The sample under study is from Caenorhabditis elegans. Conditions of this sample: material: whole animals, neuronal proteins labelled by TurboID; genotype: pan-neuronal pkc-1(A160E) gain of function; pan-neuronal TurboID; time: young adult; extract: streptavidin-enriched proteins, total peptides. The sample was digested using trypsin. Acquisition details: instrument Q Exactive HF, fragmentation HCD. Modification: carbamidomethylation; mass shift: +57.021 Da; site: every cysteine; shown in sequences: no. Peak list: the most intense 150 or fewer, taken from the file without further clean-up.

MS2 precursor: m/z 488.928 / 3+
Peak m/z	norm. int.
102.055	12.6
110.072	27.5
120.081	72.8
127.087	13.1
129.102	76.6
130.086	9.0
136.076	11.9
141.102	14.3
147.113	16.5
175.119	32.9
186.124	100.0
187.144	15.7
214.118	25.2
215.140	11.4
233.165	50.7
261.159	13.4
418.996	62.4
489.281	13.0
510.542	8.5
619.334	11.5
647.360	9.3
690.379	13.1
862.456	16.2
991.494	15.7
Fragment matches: 147.113 = y1, 619.334 = y5, 690.379 = y6, 862.456 = y8, 991.494 = y9, 214.118 = b2, 129.102 = y1-H2O, 130.086 = y1-NH3, 186.124 = a2, 233.165 = internal FI-CO, 261.159 = internal FI, 102.055 = immonium E, 120.081 = immonium F
Top hit: NVFIEATATDKQK
Probability correct: 99%
Modified residues: none
Theoretical neutral mass: 1463.7620 Da
Share of listed intensity explained: 66%
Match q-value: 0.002
Measured neutral mass: 1463.762 Da